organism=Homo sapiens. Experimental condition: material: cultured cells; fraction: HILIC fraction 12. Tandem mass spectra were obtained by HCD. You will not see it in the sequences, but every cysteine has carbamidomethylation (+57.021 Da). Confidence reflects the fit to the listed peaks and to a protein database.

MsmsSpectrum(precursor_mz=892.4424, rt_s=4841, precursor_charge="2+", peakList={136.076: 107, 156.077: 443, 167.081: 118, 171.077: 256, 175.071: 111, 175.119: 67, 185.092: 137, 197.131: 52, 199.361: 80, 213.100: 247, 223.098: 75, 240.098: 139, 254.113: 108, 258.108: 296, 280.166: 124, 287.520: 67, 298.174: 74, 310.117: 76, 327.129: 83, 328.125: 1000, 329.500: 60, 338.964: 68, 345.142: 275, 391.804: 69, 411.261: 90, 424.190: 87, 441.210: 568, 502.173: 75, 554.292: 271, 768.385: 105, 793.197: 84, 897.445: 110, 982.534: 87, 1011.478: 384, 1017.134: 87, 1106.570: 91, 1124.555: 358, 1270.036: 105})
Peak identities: 156.077 -> y1 +H; 213.100 -> y2 +G; 328.125 -> y3 +N[+0.9840]; 441.210 -> y4 +I; 554.292 -> y5 +I; 768.385 -> y7 +DV; 897.445 -> y8 +E; 1011.478 -> y9 +N; 1124.555 -> y10 +I; 175.071 -> b2 +SS; 310.117 -> y3-H2O; 424.190 -> y4-NH3; 258.108 -> b3-H2O; 345.142 -> b4-H2O; 167.081 -> SP-H2O internal; 185.092 -> SP internal; 280.166 -> PSI-H2O internal; 298.174 -> PSI internal; 411.261 -> PSII internal
Best hit: SSTSPSIINEDVIIN[+0.9840]GH
Confidence: confident
Share of listed intensity explained: 73%
From protein: Polyadenylate-binding protein-interacting protein 2 (PAIP2, Q9BPZ3)
Protein positions: 7-23
Observed mass: 1782.870 Da
Order taken from the database: T3-I7, D11-V12